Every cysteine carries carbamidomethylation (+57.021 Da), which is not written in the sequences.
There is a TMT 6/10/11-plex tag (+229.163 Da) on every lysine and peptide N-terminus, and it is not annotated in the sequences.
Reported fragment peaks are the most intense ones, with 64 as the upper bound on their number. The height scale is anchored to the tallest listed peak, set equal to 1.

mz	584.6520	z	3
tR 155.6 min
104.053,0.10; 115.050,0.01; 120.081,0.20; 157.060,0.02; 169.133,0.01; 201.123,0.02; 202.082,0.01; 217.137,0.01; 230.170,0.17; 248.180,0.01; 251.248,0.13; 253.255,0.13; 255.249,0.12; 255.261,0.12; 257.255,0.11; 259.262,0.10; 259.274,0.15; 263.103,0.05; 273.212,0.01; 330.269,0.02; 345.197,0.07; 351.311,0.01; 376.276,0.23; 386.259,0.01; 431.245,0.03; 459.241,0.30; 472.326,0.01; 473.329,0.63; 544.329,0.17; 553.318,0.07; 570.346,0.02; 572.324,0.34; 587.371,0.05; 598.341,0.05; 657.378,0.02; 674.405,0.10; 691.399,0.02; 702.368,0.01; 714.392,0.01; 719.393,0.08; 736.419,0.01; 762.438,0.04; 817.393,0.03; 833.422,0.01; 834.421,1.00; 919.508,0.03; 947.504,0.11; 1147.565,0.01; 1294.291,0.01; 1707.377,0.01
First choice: DNLFDLMSNPK - 0.99
Elemental formula: C72[13C]8H128N16[15N]2O23S
Calculated mass: 1750.9330 Da
Cleavages seen: 10 of 10
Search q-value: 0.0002
Source protein: Vitellogenin (MGAL_10B083961, A0A8B6F3S5)
Protein's organism: Mytilus galloprovincialis
Neutral mass: 1750.934 Da
Fragment assignments:
  104.053 imm(M)
  120.081 imm(F)
  202.082 internal-SN
  230.170 intact tag
  263.103 internal-FD
  345.197 b1
  376.276 y1
  431.245 a2
  459.241 b2
  473.329 y2
  544.329 a3
  570.346 y3-NH3
  572.324 b3
  587.371 y3
  657.378 y4-NH3
  674.405 y4
  691.399 a4
  702.368 b4-NH3
  719.393 b4
  817.393 b5-NH3
  834.421 b5
  919.508 a6
  947.504 b6
  1147.565 b8-H2O

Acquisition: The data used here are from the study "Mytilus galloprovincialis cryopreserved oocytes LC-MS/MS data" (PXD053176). Sample: Mytilus galloprovincialis. The sample: material: oocytes; multiplexed conditions: seawater control, DMSO 1.5 M, ethylene glycol 1.5 M, each cryoprotectant with flash freezing or monitored slow freezing; fraction: 6. Protein cleavage by trypsin. MS/MS acquired on LTQ Orbitrap Elite.